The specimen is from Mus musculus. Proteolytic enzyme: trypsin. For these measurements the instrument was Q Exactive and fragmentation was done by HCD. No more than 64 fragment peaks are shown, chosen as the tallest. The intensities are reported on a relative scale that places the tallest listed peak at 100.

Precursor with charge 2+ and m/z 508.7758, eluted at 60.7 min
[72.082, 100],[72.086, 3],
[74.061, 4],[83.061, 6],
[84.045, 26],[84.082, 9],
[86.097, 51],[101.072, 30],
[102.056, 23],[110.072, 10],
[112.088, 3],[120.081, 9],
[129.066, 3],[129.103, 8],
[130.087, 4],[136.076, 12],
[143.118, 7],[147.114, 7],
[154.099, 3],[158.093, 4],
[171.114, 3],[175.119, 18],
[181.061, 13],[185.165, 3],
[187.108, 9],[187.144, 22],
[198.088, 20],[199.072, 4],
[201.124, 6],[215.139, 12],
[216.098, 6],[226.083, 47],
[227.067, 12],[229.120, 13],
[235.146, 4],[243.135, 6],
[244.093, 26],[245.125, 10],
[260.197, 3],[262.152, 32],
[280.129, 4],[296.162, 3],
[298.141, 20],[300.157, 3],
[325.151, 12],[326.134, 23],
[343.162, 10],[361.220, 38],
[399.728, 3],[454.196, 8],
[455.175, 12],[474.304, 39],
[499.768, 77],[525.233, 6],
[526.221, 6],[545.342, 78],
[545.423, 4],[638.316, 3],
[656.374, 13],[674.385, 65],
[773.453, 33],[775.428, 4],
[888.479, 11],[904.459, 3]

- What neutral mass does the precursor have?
  1015.537 Da, where the mass equals 2 times (m/z − 1.00728).

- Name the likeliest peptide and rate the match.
  QDVEALVSR (confidence 0.99)

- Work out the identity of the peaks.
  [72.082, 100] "imm V",[72.086, 3] "?",
[74.061, 4] "?",[83.061, 6] "?",
[84.045, 26] "imm E-H2O",[84.082, 9] "?",
[86.097, 51] "imm L/I",[101.072, 30] "a1",
[102.056, 23] "imm E",[110.072, 10] "?",
[112.088, 3] "imm R-NH3",[120.081, 9] "?",
[129.066, 3] "?",[129.103, 8] "?",
[130.087, 4] "?",[136.076, 12] "?",
[143.118, 7] "?",[147.114, 7] "?",
[154.099, 3] "?",[158.093, 4] "y1-NH3",
[171.114, 3] "?",[175.119, 18] "y1",
[181.061, 13] "?",[185.165, 3] "?",
[187.108, 9] "int VS",[187.144, 22] "?",
[198.088, 20] "?",[199.072, 4] "?",
[201.124, 6] "int VE-CO",[215.139, 12] "?",
[216.098, 6] "a2",[226.083, 47] "b2-H2O",
[227.067, 12] "b2-NH3",[229.120, 13] "int VE",
[235.146, 4] "?",[243.135, 6] "?",
[244.093, 26] "b2",[245.125, 10] "y2-NH3",
[260.197, 3] "?",[262.152, 32] "y2",
[280.129, 4] "?",[296.162, 3] "?",
[298.141, 20] "?",[300.157, 3] "int VEA",
[325.151, 12] "b3-H2O",[326.134, 23] "b3-NH3",
[343.162, 10] "b3",[361.220, 38] "y3",
[399.728, 3] "?",[454.196, 8] "b4-H2O",
[455.175, 12] "b4-NH3",[474.304, 39] "y4",
[499.768, 77] "parent-H2O^2",[525.233, 6] "b5-H2O",
[526.221, 6] "?",[545.342, 78] "y5",
[545.423, 4] "?",[638.316, 3] "b6-H2O",
[656.374, 13] "y6-H2O",[674.385, 65] "y6",
[773.453, 33] "y7",[775.428, 4] "?",
[888.479, 11] "y8",[904.459, 3] "?"

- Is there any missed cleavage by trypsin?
  Missed sites: 0.

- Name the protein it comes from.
  Integral membrane protein 2A (Itm2a, Q61500), residues 19 to 27.

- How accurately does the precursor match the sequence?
  Taking 508.7722 as the calculated m/z, the error equals +7.1 ppm.